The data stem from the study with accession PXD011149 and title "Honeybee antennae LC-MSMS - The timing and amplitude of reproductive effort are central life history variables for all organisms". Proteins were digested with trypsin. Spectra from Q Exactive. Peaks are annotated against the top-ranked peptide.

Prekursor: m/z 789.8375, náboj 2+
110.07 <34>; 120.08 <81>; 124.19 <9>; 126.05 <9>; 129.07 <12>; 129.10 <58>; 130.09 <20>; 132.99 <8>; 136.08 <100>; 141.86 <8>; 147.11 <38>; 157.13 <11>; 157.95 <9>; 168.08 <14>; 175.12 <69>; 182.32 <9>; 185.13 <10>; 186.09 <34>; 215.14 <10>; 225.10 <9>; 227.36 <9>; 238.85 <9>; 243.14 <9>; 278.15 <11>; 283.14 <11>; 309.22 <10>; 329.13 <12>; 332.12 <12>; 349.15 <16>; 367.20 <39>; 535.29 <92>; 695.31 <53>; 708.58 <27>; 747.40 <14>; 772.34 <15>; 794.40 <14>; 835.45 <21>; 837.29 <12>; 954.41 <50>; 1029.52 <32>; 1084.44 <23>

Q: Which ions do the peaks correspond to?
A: y1 +K (147.11), y3 +GY (367.20), y5 +PA (535.29), y6 +C[Carbamidomethyl] (695.31), y7 +V (794.40), y8 +C[Carbamidomethyl] (954.41), b2 +QG (186.09), b3 +Y (349.15), y1-H2O (129.10), y1-NH3 (130.09), b2-H2O (168.08), b3-NH3 (332.12), int(AG) (129.07), immonium F (120.08), immonium Y (136.08)

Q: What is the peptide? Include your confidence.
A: QGYFEC[Carbamidomethyl]VC[Carbamidomethyl]PAGYK (confidence 99%)

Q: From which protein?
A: Fibrillin-2 (LOC100577456, A0A7M7MRJ5), residues 1825 to 1837.